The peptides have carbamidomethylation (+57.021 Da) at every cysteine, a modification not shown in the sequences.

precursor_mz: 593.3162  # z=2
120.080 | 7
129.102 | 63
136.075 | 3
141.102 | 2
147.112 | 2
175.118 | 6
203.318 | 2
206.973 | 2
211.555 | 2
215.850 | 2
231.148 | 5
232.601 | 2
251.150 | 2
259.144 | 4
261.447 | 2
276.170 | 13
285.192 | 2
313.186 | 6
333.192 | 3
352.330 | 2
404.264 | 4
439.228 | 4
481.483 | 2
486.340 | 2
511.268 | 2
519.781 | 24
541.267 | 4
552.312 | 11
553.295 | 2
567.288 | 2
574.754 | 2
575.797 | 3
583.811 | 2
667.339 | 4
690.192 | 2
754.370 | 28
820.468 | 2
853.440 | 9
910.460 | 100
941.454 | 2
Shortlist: {"FKGVSDITYR": "almost certain"}
Mods: none; Molecular formula: C54H84N14O16; Theoretical neutral mass: 1184.6190 Da; Error: -0.9 ppm; Share of listed intensity explained: 64%; Cleavages seen: 8 of 9; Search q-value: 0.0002; Neutral mass: 1184.618 Da
Fragment ions: 120.08: imm F, 136.08: imm Y, 175.12: y(1), 259.14: b(2)-NH3, 276.17: b(2), 285.19: internal KGV, 333.19: b(3), 439.23: y(3), 511.27: y(9)-NH3(2+), 519.78: y(9)(2+), 552.31: y(4), 667.34: y(5), 754.37: y(6), 853.44: y(7), 910.46: y(8)

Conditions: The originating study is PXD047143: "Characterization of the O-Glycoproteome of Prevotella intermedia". organism=Prevotella intermedia ATCC 25611 = DSM 20706. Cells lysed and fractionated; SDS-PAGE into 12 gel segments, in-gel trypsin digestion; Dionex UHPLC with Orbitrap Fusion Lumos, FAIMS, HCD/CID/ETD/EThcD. Sample conditions: strain: ATCC 25611. Digestion enzyme: trypsin. Recorded on Orbitrap Fusion Lumos.